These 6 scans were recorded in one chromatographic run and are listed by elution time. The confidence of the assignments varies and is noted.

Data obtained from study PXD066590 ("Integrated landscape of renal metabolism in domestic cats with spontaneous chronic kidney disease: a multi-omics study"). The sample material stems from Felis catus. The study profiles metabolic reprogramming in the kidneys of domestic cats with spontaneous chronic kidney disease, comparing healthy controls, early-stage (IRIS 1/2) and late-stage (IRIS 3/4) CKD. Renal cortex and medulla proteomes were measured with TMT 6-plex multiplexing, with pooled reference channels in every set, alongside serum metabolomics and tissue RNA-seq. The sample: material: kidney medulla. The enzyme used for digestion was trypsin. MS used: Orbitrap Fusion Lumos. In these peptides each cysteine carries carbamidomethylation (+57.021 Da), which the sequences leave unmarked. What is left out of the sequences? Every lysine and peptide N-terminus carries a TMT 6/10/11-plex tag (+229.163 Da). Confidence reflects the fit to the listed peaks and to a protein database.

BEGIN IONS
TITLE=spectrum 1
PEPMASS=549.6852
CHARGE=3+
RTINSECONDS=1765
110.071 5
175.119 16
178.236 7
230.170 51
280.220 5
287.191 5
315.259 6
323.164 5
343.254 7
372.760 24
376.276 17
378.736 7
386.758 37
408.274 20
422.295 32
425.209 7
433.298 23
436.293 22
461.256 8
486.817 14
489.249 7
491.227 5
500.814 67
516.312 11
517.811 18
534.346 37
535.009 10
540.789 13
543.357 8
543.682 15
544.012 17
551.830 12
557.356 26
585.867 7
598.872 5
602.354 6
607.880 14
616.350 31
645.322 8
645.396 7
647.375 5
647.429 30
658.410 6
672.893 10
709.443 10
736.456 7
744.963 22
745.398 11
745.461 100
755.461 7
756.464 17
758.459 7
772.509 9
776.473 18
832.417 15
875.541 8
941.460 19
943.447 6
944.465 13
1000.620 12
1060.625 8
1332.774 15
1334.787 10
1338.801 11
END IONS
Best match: KGQVELTGK [near certain, 99%]
What each peak is: 376.276 -> y1, 433.298 -> y2, 534.346 -> y3, 647.429 -> y4, 776.473 -> y5, 875.541 -> y6, 1060.625 -> y8, 772.509 -> b3, 386.758 -> b3^2, 436.293 -> b4^2, 1000.620 -> b5, 500.814 -> b5^2, 557.356 -> b6^2, 607.880 -> b7^2, 758.459 -> y5-18, 598.872 -> b7-18^2, 543.682 -> precursor-18^3, 544.012 -> precursor-17^3, 230.170 -> whole tag

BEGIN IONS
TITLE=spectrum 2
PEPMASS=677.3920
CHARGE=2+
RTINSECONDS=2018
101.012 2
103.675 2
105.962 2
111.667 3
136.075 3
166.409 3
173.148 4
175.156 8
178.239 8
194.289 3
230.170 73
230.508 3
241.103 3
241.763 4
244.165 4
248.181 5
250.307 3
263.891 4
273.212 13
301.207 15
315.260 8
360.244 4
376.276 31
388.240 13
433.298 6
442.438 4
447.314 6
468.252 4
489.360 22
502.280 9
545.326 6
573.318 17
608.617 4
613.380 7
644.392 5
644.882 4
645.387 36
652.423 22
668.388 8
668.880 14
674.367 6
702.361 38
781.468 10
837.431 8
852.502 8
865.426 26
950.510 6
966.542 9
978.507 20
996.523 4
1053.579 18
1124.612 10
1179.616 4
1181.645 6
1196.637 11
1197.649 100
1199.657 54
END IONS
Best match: ASNAEYLK [near certain, 99%]
What each peak is: 376.276 -> y1, 489.360 -> y2, 652.423 -> y3, 781.468 -> y4, 852.502 -> y5, 966.542 -> y6, 1053.579 -> y7, 301.207 -> b1, 388.240 -> b2, 502.280 -> b3, 573.318 -> b4, 702.361 -> b5, 865.426 -> b6, 978.507 -> b7, 273.212 -> a1, 360.244 -> a2, 545.326 -> a4, 674.367 -> a5, 837.431 -> a6, 950.510 -> a7, 668.388 -> precursor-18^2, 668.880 -> precursor-17^2, 136.075 -> immonium Y, 230.170 -> whole tag

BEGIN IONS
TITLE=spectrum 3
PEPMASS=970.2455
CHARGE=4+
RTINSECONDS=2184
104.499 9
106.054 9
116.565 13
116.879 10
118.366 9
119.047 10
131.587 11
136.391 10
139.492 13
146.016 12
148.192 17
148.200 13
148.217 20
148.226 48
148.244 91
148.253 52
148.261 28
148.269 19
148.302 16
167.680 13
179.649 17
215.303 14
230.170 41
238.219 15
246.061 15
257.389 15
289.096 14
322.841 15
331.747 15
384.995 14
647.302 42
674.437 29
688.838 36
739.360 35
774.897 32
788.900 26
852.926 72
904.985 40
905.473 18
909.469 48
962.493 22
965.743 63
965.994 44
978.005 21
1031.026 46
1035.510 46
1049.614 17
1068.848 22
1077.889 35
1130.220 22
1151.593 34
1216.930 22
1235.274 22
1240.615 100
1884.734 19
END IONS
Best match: CQEPCKDTVQIHDTTGKDCQDIANK [very likely, 90%]
What each peak is: 674.437 -> y4, 904.985 -> y12^2, 962.493 -> y13^2, 1031.026 -> y14^2, 1151.593 -> y16^2, 1077.889 -> y22^3, 647.302 -> b3, 688.838 -> b7^2, 739.360 -> b8^2, 788.900 -> b9^2, 852.926 -> b10^2, 909.469 -> b11^2, 978.005 -> b12^2, 1035.510 -> b13^2, 1068.848 -> b21^3, 1130.220 -> b23^3, 965.743 -> precursor-18^4, 965.994 -> precursor-17^4, 289.096 -> int. CQ, 230.170 -> whole tag

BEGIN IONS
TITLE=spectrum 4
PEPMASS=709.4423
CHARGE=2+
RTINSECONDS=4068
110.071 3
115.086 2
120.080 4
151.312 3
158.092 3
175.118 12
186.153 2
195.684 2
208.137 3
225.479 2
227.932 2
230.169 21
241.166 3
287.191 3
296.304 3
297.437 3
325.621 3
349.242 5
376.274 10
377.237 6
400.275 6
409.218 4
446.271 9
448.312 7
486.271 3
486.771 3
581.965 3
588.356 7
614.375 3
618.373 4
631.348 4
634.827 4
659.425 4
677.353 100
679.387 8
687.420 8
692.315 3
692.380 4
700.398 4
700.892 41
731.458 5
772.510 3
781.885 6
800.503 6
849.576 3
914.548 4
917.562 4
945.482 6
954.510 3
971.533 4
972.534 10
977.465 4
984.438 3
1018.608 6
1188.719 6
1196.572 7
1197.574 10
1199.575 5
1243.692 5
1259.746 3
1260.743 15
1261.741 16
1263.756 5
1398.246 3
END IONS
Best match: GLTSVINQK [very likely, 90%]
What each peak is: 376.274 -> y1, 618.373 -> y3, 731.458 -> y4, 917.562 -> y6, 1018.608 -> y7, 287.191 -> b1, 400.275 -> b2, 588.356 -> b4, 687.420 -> b5, 800.503 -> b6, 914.548 -> b7, 659.425 -> a5, 772.510 -> a6, 230.169 -> whole tag

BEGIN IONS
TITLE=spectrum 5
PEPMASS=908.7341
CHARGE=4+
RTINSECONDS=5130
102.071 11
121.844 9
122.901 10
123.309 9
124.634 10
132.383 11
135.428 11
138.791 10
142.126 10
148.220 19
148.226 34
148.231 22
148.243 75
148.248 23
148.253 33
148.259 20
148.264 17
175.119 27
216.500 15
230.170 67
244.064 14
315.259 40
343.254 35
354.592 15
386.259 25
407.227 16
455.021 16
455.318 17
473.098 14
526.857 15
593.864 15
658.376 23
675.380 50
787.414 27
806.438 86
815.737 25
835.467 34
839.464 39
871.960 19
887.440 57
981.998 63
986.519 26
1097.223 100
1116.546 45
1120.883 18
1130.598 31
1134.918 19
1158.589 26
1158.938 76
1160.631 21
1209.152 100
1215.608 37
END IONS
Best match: LPSMEEAEVPKPQTSASKDEDSQATLR [very likely, 90%]
What each peak is: 175.119 -> y1, 675.380 -> y6, 981.998 -> y16^2, 1160.631 -> y17^2, 1209.152 -> y18^2, 806.438 -> y18^3, 839.464 -> y19^3, 1097.223 -> y26^3, 343.254 -> b1, 658.376 -> b4, 787.414 -> b5, 1116.546 -> b8, 1215.608 -> b9, 835.467 -> b11^2, 986.519 -> b21^3, 315.259 -> a1, 455.318 -> int. PK, 230.170 -> whole tag

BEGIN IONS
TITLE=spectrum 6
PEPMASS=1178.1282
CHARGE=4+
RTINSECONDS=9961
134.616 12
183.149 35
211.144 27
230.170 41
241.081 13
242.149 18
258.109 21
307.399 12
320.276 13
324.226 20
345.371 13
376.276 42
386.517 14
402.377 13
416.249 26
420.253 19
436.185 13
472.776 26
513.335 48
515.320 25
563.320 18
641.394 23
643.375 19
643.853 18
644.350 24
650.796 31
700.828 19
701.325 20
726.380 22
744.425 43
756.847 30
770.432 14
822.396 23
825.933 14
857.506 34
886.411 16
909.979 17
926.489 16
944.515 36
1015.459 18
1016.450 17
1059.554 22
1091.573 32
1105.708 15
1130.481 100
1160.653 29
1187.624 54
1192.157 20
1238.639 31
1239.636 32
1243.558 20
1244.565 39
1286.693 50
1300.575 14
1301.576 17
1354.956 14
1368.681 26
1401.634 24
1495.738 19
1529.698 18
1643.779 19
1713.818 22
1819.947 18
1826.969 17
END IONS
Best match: WVQTLSDQVQEEVLNTQVTQELTVLMEETM[+15.9949]KEVK [toss-up, 50%]; or WVQTLSDQVQEEVLNTQVTQELTVLM[+15.9949]EETMKEVK [toss-up, 40%]
These differ only in where the modification sits.
What each peak is under the best match: 376.276 -> y1, 416.249 -> b1, 515.320 -> b2, 643.375 -> b3, 744.425 -> b4, 857.506 -> b5, 1187.624 -> b8, 1286.693 -> b9, 230.170 -> whole tag